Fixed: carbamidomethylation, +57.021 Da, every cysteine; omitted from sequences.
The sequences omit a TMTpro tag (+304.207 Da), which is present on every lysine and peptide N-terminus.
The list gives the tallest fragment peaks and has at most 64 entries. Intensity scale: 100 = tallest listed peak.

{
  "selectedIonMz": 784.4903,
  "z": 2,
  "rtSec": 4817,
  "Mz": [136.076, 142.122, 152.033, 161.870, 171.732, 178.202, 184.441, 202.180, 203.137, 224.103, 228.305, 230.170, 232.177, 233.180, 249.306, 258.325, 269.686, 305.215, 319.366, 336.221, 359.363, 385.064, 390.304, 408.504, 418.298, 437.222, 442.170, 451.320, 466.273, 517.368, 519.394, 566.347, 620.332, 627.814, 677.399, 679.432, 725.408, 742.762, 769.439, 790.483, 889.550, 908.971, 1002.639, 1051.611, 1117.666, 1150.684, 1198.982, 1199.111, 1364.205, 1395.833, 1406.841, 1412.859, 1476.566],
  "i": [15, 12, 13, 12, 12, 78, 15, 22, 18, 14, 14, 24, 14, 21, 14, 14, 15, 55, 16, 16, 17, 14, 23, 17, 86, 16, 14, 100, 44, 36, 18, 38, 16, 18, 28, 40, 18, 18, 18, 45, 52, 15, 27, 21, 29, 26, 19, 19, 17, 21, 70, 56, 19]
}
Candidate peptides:
#1 IVCLVLDK, confident
PTMs: only the fixed ones; Formula: C59[13C]14H128N12[15N]4O18S; Calculated mass: 1566.9664 Da; Precursor error: -0.2 ppm; Intensity explained: 42%; Cleavages seen: 7 of 7; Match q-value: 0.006; Protein match: Calcium-activated chloride channel regulator 1 (Clca1, Q9D7Z6); Neutral mass: 1566.966 Da; Order not fixed by the main ion series: none
Matched peaks: 305.215 (whole tag), 390.304 (a1), 418.298 (b1), 451.320 (y1), 517.368 (b2), 566.347 (y2), 677.399 (b3), 679.432 (y3), 790.483 (b4), 889.550 (b5), 1002.639 (b6), 1051.611 (y6), 1117.666 (b7), 1150.684 (y7)

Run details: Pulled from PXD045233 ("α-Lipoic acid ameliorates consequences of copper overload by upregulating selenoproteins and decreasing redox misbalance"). Sample species: Mus musculus. Experimental condition: strain: 3T3-L1; material: preadipocytes; method: TMTpro labelling, no fractionation. Enzymatic digestion was performed using trypsin. Fragmentation was carried out by HCD.